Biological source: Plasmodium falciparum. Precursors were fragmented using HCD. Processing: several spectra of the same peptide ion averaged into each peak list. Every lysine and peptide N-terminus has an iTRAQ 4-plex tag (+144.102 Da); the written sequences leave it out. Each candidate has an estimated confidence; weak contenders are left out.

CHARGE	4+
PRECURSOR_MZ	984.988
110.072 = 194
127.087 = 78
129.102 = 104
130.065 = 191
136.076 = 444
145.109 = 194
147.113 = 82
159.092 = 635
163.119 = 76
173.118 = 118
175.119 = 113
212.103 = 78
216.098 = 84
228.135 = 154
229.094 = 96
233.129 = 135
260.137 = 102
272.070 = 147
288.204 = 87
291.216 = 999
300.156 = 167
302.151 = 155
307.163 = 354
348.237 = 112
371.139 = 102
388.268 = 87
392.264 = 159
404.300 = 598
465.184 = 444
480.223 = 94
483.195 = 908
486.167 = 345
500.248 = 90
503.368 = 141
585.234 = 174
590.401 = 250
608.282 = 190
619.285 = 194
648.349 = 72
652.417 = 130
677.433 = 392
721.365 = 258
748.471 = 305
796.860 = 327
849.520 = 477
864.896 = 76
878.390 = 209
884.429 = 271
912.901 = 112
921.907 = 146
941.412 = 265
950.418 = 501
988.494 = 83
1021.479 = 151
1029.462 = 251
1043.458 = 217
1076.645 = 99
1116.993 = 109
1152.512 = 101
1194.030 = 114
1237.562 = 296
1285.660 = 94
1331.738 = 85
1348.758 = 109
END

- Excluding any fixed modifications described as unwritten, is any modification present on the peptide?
  No modification to report.

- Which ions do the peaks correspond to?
  291.22: y1, 404.30: y2, 503.37: y3, 590.40: y4, 677.43: y5, 748.47: y6, 849.52: y7, 1076.65: y9, 1348.76: y12, 260.14: b1, 480.22: b3, 608.28: b4, 721.37: b5, 884.43: b6, 1021.48: b7, 1237.56: b9, 619.29: b9(2+), 796.86: b13(2+), 878.39: b14(2+), 921.91: b15(2+), 950.42: b16(2+), 1043.46: b17(2+), 1116.99: b18(2+), 1152.51: b19(2+), 1331.74: y12-NH3, 912.90: b15-H2O(2+), 941.41: b16-H2O(2+), 1194.03: b20-H2O(2+), 216.10: int. TN, 228.14: int. NL, 229.09: int. NN, 110.07: imm H, 136.08: imm Y, 159.09: imm W, 145.11: cleaved tag

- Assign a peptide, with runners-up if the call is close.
  DGYQLYHTDPSGNYSGWFATAIGTNNLTASSVLK
Confidence: very strong
Not ruled out: -

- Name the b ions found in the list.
  b1, b3, b4, b5, b6, b7, b9, b13, b14, b15, b16, b17, b18 and b19.

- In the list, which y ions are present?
  y1, y2, y3, y4, y5, y6, y7, y9 and y12.